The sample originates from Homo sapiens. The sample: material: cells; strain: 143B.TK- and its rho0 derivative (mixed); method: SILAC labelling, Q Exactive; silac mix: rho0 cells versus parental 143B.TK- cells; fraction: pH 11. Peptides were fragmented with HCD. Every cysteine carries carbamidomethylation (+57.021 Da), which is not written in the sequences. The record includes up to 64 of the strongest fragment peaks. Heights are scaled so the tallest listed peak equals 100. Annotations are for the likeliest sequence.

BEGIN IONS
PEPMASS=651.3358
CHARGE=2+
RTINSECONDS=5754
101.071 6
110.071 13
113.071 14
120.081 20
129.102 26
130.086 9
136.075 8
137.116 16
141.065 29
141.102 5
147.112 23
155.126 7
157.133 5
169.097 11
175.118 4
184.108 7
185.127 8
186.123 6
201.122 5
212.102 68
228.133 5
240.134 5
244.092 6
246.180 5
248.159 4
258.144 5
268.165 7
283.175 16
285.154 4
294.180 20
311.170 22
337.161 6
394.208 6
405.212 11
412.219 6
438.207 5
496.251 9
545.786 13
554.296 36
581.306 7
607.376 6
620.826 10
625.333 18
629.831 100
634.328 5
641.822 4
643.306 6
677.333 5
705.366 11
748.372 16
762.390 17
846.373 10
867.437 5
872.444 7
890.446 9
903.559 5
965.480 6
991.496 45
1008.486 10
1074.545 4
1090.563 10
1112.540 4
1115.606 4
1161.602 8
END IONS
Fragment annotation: 147.11 [y1]; 294.18 [y2]; 554.30 [y4]; 625.33 [y5]; 762.39 [y6]; 890.45 [y7]; 991.50 [y8]; 496.25 [y8²⁺]; 1090.56 [y9]; 545.79 [y9²⁺]; 1161.60 [y10]; 581.31 [y10²⁺]; 141.07 [b1]; 212.10 [b2]; 311.17 [b3]; 412.22 [b4]; 677.33 [b6]; 748.37 [b7]; 1008.49 [b9]; 129.10 [y1-H2O]; 130.09 [y1-NH3]; 394.21 [b4-H2O]; 113.07 [a1]; 184.11 [a2]; 283.18 [a3]; 141.10 [internal AP-CO]; 169.10 [internal AP]; 201.12 [internal VT]; 337.16 [internal QHA]; 438.21 [internal TQHA]; 101.07 [immonium Q]; 110.07 [immonium H]; 120.08 [immonium F]; 136.08 [immonium Y]
Candidate peptides:
#1 (carb)-PAVTQHAPYFK	99%
Modified residues: carbamylation on the N-terminus; Formula: C61H88N16O16; Theoretical neutral mass: 1300.6564 Da; Share of listed intensity explained: 65%; Bond coverage: 9 of 10; Precursor neutral mass: 1300.657 Da